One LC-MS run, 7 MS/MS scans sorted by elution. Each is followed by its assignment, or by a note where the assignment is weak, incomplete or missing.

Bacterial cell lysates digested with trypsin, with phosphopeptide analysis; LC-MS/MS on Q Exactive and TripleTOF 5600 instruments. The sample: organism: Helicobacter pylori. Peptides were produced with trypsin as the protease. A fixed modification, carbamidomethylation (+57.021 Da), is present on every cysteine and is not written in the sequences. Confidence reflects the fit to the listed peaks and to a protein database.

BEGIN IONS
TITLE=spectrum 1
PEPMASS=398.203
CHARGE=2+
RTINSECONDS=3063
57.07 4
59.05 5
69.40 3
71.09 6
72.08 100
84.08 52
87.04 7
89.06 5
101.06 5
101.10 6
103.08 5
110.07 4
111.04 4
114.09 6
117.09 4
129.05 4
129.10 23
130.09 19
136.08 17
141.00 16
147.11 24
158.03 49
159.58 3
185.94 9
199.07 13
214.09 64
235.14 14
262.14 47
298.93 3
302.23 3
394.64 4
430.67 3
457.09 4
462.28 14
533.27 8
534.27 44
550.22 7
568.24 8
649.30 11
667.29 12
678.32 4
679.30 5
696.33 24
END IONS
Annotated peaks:
84.08 → Imm-K-NH3
129.10 → y1-H2O
130.09 → y1-NH3
147.11 → y1
262.14 → y2
534.27 → b5
649.30 → b6
Match: KGSFNDK
ID confidence: 35%

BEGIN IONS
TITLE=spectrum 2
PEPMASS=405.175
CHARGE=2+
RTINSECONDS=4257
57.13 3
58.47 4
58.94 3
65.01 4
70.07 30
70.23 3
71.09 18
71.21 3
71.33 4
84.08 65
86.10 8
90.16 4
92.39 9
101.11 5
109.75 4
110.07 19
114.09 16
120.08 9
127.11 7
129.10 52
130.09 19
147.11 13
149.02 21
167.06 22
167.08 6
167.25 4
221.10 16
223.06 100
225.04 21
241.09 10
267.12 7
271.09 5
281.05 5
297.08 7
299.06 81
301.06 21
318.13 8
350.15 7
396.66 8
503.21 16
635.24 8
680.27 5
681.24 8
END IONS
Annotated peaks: none
Match: not identified

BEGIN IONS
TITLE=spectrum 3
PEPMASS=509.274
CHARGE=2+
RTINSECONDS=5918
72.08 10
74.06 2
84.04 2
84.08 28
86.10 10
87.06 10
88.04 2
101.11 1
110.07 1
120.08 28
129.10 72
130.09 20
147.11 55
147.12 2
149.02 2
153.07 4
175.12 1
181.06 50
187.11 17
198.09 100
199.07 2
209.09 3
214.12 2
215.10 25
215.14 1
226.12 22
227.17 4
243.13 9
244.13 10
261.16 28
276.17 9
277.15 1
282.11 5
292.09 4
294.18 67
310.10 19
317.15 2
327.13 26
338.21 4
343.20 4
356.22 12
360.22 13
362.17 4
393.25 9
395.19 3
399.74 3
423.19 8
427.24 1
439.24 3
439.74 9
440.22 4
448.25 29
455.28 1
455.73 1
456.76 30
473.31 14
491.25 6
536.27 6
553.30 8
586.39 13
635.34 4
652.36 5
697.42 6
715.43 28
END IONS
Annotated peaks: none
Match: no confident match

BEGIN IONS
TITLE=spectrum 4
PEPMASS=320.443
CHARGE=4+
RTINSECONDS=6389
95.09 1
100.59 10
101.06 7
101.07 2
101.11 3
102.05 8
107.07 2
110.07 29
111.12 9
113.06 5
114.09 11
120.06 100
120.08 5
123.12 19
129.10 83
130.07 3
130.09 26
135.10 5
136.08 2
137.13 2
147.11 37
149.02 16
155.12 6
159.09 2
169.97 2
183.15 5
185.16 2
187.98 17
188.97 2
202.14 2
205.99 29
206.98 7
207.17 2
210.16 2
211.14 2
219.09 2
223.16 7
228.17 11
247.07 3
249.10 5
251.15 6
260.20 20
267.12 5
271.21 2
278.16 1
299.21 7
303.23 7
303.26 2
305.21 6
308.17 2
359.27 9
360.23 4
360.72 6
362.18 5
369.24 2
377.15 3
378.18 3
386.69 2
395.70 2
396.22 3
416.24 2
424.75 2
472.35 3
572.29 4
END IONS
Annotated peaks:
101.07 → Imm-Q
101.11 → a1
102.05 → Imm-E
110.07 → Imm-H
129.10 → y1-H2O
130.09 → y1-NH3
147.11 → y1
210.16 → b2-H2O
211.14 → b2-NH3
228.17 → b2
260.20 → y2
271.21 → a3
299.21 → b3
305.21 → y5(2+)
359.27 → y3
360.72 → y6-NH3(2+)
395.70 → b7-NH3(2+)
396.22 → b4-NH3
424.75 → y7-H2O(2+)
472.35 → y4
Match: KVANEQHIVLK
ID confidence: 99%
Theoretical neutral mass: 1277.7456 Da
Bond coverage: 7 of 10
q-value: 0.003

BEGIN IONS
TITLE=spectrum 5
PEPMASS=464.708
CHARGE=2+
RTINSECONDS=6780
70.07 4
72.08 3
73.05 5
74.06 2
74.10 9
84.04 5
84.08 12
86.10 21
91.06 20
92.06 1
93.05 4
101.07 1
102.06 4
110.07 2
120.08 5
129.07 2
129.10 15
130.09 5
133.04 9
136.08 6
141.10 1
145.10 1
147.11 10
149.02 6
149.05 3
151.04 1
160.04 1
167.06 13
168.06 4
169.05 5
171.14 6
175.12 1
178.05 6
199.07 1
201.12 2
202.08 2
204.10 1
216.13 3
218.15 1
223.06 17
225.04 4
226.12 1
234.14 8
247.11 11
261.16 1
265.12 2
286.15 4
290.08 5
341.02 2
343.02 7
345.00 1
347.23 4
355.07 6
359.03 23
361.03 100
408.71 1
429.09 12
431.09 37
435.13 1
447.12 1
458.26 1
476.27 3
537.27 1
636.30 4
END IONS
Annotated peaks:
84.04 → Imm-E-H2O
84.08 → Imm-K-NH3
86.10 → Imm-L/I
102.06 → a1
129.10 → y1-H2O
130.09 → y1-NH3
133.04 → Imm-C(cam)
136.08 → Imm-Y
147.11 → y1
216.13 → y2-H2O
234.14 → y2
265.12 → a2
347.23 → y3
435.13 → b3-H2O
458.26 → y4-H2O
476.27 → y4
636.30 → y5
Match: EYCELSK
ID confidence: 90%
Theoretical neutral mass: 927.4008 Da
Bond coverage: 5 of 6
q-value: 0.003

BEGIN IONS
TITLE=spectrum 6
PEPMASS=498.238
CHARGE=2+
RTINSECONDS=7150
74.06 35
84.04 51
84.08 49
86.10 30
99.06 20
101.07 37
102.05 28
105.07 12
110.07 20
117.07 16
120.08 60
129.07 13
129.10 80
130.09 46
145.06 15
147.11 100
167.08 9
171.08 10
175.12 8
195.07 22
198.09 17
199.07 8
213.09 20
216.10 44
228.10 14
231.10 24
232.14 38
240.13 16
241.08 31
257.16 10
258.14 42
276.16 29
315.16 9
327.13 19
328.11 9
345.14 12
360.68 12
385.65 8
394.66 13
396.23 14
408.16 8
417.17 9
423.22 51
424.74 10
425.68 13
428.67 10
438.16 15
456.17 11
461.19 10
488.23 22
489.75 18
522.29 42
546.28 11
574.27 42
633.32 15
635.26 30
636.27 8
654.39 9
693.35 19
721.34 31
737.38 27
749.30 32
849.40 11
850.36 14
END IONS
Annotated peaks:
84.04 → Imm-E-H2O
84.08 → Imm-K-NH3
101.07 → Imm-Q
102.05 → a1
120.08 → Imm-F
129.10 → y1-H2O
130.09 → y1-NH3
147.11 → y1
231.10 → a2
241.08 → b2-H2O
258.14 → y2-H2O
276.16 → y2
315.16 → int(SQV)
327.13 → int(ESQ-H2O)
328.11 → b3-H2O
345.14 → int(ESQ)
360.68 → y6-NH3(2+)
423.22 → y3
456.17 → b4-H2O
522.29 → y4
633.32 → y5-NH3
737.38 → y6
849.40 → y7-NH3
Match: EESQVFEK
ID confidence: 95%
Theoretical neutral mass: 994.4607 Da
Bond coverage: 5 of 7
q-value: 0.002

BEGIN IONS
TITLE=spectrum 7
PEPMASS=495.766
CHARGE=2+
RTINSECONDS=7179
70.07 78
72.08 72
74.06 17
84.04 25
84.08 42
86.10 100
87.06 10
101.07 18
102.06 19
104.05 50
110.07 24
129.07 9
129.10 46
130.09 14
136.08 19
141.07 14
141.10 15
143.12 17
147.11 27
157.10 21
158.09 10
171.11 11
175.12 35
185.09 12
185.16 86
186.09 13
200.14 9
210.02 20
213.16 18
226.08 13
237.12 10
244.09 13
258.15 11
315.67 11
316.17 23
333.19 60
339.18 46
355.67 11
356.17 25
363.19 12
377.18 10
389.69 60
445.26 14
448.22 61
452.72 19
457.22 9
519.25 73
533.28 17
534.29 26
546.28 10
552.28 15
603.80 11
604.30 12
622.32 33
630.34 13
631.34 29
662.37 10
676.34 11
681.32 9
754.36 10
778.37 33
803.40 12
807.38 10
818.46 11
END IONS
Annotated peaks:
70.07 → Imm-P
72.08 → Imm-V
84.04 → Imm-E-H2O
84.08 → Imm-K-NH3
86.10 → Imm-L/I
87.06 → Imm-N
101.07 → Imm-Q
102.06 → Imm-E
129.10 → y1-H2O
130.09 → y1-NH3
136.08 → Imm-Y
147.11 → y1
185.16 → a2
213.16 → b2
258.15 → y2-NH3
389.69 → y6(2+)
552.28 → y4
681.32 → y5
778.37 → y6
Match: VIPENYQK
ID confidence: 70%